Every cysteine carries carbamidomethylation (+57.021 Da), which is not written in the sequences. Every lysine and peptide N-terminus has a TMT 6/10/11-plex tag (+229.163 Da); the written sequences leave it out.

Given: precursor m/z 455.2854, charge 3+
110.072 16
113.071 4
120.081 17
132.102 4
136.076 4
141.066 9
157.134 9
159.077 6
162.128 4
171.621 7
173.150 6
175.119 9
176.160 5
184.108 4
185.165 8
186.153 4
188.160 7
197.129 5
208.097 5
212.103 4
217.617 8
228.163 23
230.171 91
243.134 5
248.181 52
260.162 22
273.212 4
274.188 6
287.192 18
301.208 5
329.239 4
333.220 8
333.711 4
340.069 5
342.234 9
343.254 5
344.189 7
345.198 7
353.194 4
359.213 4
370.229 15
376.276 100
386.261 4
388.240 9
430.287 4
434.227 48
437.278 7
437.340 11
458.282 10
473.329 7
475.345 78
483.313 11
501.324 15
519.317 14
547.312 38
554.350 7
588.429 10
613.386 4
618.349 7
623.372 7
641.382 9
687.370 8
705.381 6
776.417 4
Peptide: GM[+15.9949]IASAIVK
Chance of being right: 0.99
Elemental formula: C55[13C]8H112N12[15N]2O16S
Monoisotopic mass: 1362.8311 Da
Intensity explained: 54%
Bond coverage: 8 of 8
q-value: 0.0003
Observed mass: 1362.834 Da
Order taken from the database: none
Assigned peaks:
whole tag: 230.171
b1: 287.192
b2-64: 370.229
y1: 376.276
b2: 434.227
y2: 475.345
b3-64: 483.313
a3: 519.317
b3: 547.312
b4-64: 554.350
y3: 588.429
b4: 618.349
b5-64: 641.382
b5-18: 687.370
b5: 705.381
b6: 776.417

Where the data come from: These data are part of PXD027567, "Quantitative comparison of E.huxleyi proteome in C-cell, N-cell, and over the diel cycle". Species of origin: Emiliania huxleyi. The digestion used trypsin. Instrument used: Q Exactive HF. Fragmentation used: HCD.